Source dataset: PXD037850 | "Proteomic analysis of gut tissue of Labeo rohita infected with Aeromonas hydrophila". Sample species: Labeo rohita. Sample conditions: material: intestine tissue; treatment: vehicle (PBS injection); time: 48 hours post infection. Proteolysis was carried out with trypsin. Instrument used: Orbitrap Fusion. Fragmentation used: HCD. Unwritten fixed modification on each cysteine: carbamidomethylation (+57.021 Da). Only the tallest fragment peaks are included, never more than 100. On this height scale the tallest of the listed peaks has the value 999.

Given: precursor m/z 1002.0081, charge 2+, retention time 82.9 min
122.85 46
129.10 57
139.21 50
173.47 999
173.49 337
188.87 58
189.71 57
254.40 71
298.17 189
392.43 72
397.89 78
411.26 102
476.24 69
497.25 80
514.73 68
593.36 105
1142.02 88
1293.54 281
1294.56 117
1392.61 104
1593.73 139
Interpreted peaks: 1293.54 y11; 1392.61 y12; 298.17 b3; 411.26 b4; 593.36 b6-18
Proposed peptide: TPVISLVGNDACWSQISR
Assignment confidence: possible